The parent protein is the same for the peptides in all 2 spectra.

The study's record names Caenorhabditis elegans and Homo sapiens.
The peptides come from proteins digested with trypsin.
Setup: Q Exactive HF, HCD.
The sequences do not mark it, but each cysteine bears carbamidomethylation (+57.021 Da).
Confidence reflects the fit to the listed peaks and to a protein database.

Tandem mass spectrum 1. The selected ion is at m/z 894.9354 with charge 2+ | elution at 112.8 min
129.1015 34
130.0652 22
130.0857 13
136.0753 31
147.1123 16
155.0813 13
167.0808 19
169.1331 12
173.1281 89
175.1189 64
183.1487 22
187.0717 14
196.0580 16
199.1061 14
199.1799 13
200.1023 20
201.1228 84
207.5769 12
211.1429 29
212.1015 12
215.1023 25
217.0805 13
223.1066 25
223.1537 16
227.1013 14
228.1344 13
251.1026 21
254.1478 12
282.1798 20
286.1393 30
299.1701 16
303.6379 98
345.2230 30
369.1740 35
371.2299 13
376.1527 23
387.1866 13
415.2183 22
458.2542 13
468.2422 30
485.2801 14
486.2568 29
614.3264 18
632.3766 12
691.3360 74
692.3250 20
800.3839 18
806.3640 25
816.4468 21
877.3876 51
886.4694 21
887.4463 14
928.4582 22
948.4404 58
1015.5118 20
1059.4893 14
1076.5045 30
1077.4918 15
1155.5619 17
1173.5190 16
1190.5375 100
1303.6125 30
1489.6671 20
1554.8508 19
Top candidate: SIVDAINQAADCWGIR, 99%
Fragment matches: 173.1281 -> a2, 175.1189 -> y1, 187.0717 -> int(DA), 200.1023 -> int(QA), 201.1228 -> b2, 215.1023 -> int(VD), 228.1344 -> int(IN), 282.1798 -> b3-H2O, 286.1393 -> int(VDA), 299.1701 -> int(AIN), 345.2230 -> y3, 415.2183 -> b4, 468.2422 -> b5-H2O, 486.2568 -> b5, 691.3360 -> y5, 806.3640 -> y6, 877.3876 -> y7, 948.4404 -> y8, 1076.5045 -> y9, 1173.5190 -> y10-NH3, 1190.5375 -> y10, 1303.6125 -> y11, 1489.6671 -> y13

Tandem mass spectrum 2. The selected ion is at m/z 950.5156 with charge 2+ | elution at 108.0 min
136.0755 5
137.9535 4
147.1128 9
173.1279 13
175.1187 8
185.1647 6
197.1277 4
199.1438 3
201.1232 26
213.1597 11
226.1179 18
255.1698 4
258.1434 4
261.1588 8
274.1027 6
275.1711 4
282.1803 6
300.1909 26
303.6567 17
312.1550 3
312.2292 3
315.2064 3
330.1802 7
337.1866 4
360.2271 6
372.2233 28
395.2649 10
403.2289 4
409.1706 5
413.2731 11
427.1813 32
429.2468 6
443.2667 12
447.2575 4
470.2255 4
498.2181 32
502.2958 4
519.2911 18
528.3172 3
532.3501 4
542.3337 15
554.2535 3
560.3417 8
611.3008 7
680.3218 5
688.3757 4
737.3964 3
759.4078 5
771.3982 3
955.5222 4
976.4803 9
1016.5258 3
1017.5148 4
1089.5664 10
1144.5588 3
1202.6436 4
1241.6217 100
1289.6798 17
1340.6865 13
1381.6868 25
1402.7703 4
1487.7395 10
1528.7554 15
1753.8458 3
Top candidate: TVVLFVPQQEAWVVER, 99%
Fragment matches: 173.1279 -> a2, 175.1187 -> y1, 185.1647 -> int(VL-CO), 197.1277 -> int(VP), 199.1438 -> int(VV), 201.1232 -> b2, 213.1597 -> int(VL), 226.1179 -> int(PQ), 261.1588 -> int(LF), 282.1803 -> b3-H2O, 300.1909 -> b3, 312.2292 -> int(VVL), 360.2271 -> int(VLF), 395.2649 -> b4-H2O, 403.2289 -> y3, 413.2731 -> b4, 502.2958 -> y4, 532.3501 -> a5, 542.3337 -> b5-H2O, 554.2535 -> int(PQQEA), 560.3417 -> b5, 688.3757 -> y5, 759.4078 -> y6, 1016.5258 -> y8, 1144.5588 -> y9, 1241.6217 -> y10, 1340.6865 -> y11, 1487.7395 -> y12

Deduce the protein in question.
Stomatin-like protein 2, mitochondrial (STOML2, Q9UJZ1, Homo sapiens).

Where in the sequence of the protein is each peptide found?
TVVLFVPQQEAWVVER (36-51), SIVDAINQAADCWGIR (156-171).

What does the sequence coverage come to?
They cover 9% of the protein, 32 of its 356 residues.